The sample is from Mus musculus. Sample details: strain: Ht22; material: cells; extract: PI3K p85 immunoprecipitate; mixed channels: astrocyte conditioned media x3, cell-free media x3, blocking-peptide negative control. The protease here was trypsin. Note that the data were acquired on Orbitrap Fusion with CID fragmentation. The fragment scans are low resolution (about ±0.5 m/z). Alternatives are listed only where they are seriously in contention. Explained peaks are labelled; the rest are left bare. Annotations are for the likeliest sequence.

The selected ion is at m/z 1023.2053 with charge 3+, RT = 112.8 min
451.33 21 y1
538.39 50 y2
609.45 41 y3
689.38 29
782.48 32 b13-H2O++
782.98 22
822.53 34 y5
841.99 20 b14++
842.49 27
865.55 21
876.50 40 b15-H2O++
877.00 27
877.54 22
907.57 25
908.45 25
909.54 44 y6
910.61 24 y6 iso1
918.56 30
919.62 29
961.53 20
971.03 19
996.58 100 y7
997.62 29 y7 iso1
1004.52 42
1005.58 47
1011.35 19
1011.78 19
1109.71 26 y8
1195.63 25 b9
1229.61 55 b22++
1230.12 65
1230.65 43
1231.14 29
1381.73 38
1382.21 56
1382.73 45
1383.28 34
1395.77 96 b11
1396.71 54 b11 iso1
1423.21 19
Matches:
1. (+304.21)-MSGDLSSNVTVSVTSSTISSNVASK(+304.21) isolated at M+1 0.80
2. (+304.21)-MSGDLSSN(+0.98)VTVSVTSSTISSNVASK(+304.21) 0.05
3. another sequence or form 0.15